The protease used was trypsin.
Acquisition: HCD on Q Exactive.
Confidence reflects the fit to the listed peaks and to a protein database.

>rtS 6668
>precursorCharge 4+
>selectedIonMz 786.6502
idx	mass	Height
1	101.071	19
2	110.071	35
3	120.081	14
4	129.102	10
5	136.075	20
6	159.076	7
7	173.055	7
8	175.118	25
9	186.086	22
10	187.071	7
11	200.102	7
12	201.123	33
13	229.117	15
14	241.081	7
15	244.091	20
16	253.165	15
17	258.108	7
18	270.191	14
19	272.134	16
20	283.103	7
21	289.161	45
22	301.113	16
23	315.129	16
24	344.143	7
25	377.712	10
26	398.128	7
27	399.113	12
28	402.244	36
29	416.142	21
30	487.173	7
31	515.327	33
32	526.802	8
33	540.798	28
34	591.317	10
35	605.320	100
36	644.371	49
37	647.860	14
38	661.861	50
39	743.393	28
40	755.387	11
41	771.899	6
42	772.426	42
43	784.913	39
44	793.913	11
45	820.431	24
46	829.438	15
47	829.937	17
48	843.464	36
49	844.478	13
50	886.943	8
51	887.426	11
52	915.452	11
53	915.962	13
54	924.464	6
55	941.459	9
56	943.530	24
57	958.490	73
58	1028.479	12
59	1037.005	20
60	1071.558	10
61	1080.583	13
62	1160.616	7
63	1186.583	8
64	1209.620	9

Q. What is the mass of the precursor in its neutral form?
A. Neutral mass = 4 × (m/z − 1.00728) = 3142.572 Da.

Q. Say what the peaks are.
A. 605.32 b10²⁺, 958.49 y8, 661.86 b11²⁺, 644.37 y5, 289.16 y2, 772.43 y6, 784.91 b13-H2O²⁺, 843.46 y7, 402.24 y3, 110.07 Imm-H, 515.33 y4, 201.12 DI-CO internal, 743.39 b12²⁺, 540.80 b9²⁺, 175.12 y1, 943.53 b8, 820.43 b14-H2O²⁺, 186.09 GQ internal, 416.14 N[+0.9840]GQD internal, 136.08 Imm-Y, 1037.01 b18²⁺, 244.09 QD internal, 101.07 Imm-Q, 829.94 b14²⁺ 13C, 272.13 y2-NH3, 315.13 DAQ internal, 301.11 N[+0.9840]GQ internal, 253.17 b2-NH3, 229.12 DI internal, 829.44 b14²⁺, 270.19 b2, 915.96 b16²⁺ 13C, 1080.58 b9, 1028.48 b18-NH3²⁺, 793.91 b13²⁺, 915.45 b16²⁺, 377.71 y6-H2O²⁺, 1209.62 b10, 941.46 y8-NH3, 886.94 b15²⁺, 159.08 AN[+0.9840]-CO internal, 187.07 AN[+0.9840] internal, 200.10 AQ internal, 344.14 DID internal, 173.06 N[+0.9840]G internal, 258.11 QE internal

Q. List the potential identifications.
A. IRPSVYNLHEIYTAN[+0.9840]GQDIDAQELINR (high)